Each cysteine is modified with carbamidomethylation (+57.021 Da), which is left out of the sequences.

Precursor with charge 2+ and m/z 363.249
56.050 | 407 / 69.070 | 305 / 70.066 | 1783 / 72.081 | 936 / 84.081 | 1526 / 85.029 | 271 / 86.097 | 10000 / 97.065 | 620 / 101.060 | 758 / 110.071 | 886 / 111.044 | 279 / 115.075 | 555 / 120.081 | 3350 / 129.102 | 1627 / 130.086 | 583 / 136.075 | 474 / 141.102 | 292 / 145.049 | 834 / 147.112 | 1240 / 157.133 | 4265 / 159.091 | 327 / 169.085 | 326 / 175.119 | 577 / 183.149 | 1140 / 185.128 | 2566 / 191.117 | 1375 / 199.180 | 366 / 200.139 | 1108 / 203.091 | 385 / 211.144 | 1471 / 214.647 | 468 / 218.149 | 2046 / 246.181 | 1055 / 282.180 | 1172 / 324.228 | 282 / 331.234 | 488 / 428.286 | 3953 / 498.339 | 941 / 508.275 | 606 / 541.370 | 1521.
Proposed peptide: ALIPLAK (99%)
Mods: none; Protein: Transmembrane protein 132A (Tmem132a, Q922P8); Position in protein: 394-400; Organism: Mus musculus; Measured neutral mass: 724.483 Da; Stretches of unproven order: A1-L2
Assigned peaks:
56.050 | 407 "n/a" / 69.070 | 305 "n/a" / 70.066 | 1783 "immonium P" / 72.081 | 936 "n/a" / 84.081 | 1526 "immonium K-NH3" / 85.029 | 271 "n/a" / 86.097 | 10000 "immonium L/I" / 97.065 | 620 "n/a" / 101.060 | 758 "n/a" / 110.071 | 886 "n/a" / 111.044 | 279 "n/a" / 115.075 | 555 "n/a" / 120.081 | 3350 "n/a" / 129.102 | 1627 "y1-H2O" / 130.086 | 583 "y1-NH3" / 136.075 | 474 "n/a" / 141.102 | 292 "n/a" / 145.049 | 834 "n/a" / 147.112 | 1240 "y1" / 157.133 | 4265 "a2" / 159.091 | 327 "n/a" / 169.085 | 326 "n/a" / 175.119 | 577 "n/a" / 183.149 | 1140 "int(IP-CO)" / 185.128 | 2566 "b2" / 191.117 | 1375 "n/a" / 199.180 | 366 "n/a" / 200.139 | 1108 "y2-H2O" / 203.091 | 385 "n/a" / 211.144 | 1471 "int(IP)" / 214.647 | 468 "y4++" / 218.149 | 2046 "y2" / 246.181 | 1055 "n/a" / 282.180 | 1172 "int(PLA)" / 324.228 | 282 "int(LIP)" / 331.234 | 488 "y3" / 428.286 | 3953 "y4" / 498.339 | 941 "n/a" / 508.275 | 606 "n/a" / 541.370 | 1521 "y5".

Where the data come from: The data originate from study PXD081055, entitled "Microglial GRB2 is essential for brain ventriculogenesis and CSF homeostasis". In terms of species, the sample is from Mus musculus. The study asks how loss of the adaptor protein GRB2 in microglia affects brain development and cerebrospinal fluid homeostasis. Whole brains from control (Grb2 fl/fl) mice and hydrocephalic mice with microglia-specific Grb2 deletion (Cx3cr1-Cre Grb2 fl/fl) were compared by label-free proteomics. Protease for the digest: trypsin. Measured on Q Exactive Plus (HCD).